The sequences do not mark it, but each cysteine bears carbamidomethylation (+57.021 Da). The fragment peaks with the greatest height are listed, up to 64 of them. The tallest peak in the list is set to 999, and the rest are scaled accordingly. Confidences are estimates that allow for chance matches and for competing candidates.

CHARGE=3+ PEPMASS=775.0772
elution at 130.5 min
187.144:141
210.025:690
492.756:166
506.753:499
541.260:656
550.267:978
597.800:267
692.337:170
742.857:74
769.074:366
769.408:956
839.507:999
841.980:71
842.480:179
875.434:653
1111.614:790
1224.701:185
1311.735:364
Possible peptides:
- SRIFADNAHSIGNTPLVQINR: 90%
PTMs: none | Chemical formula: C100H163N33O31 | Precursor mass error: -4.1 ppm | Intensity explained: 85% | Backbone bonds with an ion: 6 of 20 | From protein: Cysteine synthase (cysK, Q88E95) | Position in protein: 2-22 | Taxon: Pseudomonas putida | Neutral mass: 2322.210 Da | Order not shown by the fragments: S1-A8, G12-N13, P15-R21
Annotation:
839.507 → y7
550.267 → b10^2
769.408 → p-NH3^3
1111.614 → y10
541.260 → b10-H2O^2
875.434 → b8
506.753 → b9^2
769.074 → p-H2O^3
1311.735 → y12
597.800 → b11-H2O^2
1224.701 → y11
692.337 → b13^2
742.857 → b14^2

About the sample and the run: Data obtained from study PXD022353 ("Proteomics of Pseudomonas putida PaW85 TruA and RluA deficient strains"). Derived from Pseudomonas putida KT2440. Sample conditions: strain: PaW85 (KT2440 isogenic); material: whole cells; genotype: rluA deletion; medium: M9 glucose + casamino acids; time: mid-log phase. Enzyme used for proteolysis: trypsin. Source instrument: LTQ Orbitrap XL.